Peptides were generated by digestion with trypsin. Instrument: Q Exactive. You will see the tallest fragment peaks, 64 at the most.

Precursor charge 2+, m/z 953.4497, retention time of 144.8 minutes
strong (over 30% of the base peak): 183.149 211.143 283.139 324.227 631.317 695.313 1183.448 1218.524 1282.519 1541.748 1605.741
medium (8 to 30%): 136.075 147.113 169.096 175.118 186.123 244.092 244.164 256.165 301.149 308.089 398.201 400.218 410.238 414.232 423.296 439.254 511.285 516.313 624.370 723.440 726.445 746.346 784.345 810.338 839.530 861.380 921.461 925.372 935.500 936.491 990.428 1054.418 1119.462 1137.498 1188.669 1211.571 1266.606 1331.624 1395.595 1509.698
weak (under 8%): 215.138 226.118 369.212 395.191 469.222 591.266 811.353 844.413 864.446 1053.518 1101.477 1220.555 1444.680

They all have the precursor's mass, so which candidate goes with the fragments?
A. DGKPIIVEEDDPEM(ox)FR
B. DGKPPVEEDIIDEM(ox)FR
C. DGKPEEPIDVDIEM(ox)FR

Selected: A, DGKPIIVEEDDPEM(ox)FR. How many b and y ions does each candidate match? 16 for A, 5 for B and 5 for C.

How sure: high, 99%
Fragment assignments: 175.118 [y1], 183.149 [PI-CO internal], 186.123 [GK internal], 211.143 [PI internal], 283.139 [b3-H2O], 301.149 [b3], 324.227 [PII internal], 398.201 [b4], 423.296 [PIIV internal], 469.222 [y3], 511.285 [b5], 624.370 [b6], 631.317 [y5-CH4SO], 695.313 [y5], 723.440 [b7], 746.346 [y12-NH3^2], 784.345 [b14-NH3^2], 810.338 [y6], 925.372 [y7], 1054.418 [y8], 1119.462 [y9-CH4SO], 1183.448 [y9], 1211.571 [b11], 1218.524 [y10-CH4SO], 1282.519 [y10], 1395.595 [y11], 1444.680 [y12-CH4SO], 1541.748 [y13-CH4SO], 1605.741 [y13]